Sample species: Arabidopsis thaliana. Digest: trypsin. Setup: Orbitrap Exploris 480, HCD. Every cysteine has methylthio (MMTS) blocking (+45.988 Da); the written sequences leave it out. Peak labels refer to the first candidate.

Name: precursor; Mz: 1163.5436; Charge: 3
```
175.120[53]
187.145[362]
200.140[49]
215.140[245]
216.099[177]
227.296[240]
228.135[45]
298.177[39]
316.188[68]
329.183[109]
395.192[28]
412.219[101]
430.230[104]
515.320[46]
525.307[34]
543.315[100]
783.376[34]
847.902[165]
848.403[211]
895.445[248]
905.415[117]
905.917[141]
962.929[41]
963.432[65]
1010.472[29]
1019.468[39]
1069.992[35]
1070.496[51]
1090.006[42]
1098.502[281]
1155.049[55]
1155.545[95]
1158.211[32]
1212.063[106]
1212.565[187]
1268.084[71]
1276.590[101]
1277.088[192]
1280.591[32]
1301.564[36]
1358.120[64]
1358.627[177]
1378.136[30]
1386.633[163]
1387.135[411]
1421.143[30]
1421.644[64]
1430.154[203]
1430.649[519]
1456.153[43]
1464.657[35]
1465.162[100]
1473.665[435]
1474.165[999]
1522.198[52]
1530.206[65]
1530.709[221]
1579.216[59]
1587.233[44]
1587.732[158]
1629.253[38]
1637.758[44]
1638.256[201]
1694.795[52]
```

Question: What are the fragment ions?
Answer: 175.120 [y1 +R] | 895.445 [y8] | 1010.472 [y9 +D] | 783.376 [y14^2] | 1694.795 [y15 +E] | 847.902 [y15^2] | 905.415 [y16^2 +D] | 962.929 [y17^2 +D] | 1019.468 [y18^2 +L] | 1069.992 [y19^2 +T] | 1098.502 [y20^2 +G] | 1155.049 [y21^2 +I] | 1212.063 [y22^2 +N] | 1276.590 [y23^2 +E] | 1358.120 [y24^2 +Y] | 1386.633 [y25^2 +G] | 1430.154 [y26^2 +S] | 1473.665 [y27^2 +S] | 1530.206 [y28^2 +L] | 1587.233 [y29^2 +N] | 1637.758 [y30^2 +T] | 215.140 [b2 +TL] | 316.188 [b3 +T] | 430.230 [b4 +N] | 543.315 [b5 +L] | 1268.084 [y23-17^2] | 1421.143 [y26-18^2] | 1421.644 [y26-17^2] | 1464.657 [y27-18^2] | 1465.162 [y27-17^2] | 1629.253 [y30-17^2] | 298.177 [b3-18] | 412.219 [b4-18] | 525.307 [b5-18] | 187.145 [a2] | 515.320 [a5] | 200.140 [internal NL-28] | 216.099 [internal TN] | 228.135 [internal NL] | 329.183 [internal LTN] | 848.403 [y15^2 M+1] | 905.917 [y16^2 M+1] | 963.432 [y17^2 M+1] | 1070.496 [y19^2 M+1] | 1155.545 [y21^2 M+1] | 1212.565 [y22^2 M+1] | 1277.088 [y23^2 M+1] | 1358.627 [y24^2 M+1] | 1387.135 [y25^2 M+1] | 1430.649 [y26^2 M+1] | 1474.165 [y27^2 M+1] | 1530.709 [y28^2 M+1] | 1587.732 [y29^2 M+1]

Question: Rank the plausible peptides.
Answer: TLTNLSSGYENIGTLDDEREGNVDSFGVGSWR
Chance of being right: 0.99

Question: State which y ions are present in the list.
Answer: y1, y8, y9, y14, y15, y16, y17, y18, y19, y20, y21, y22, y23, y24, y25, y26, y27, y28, y29 and y30.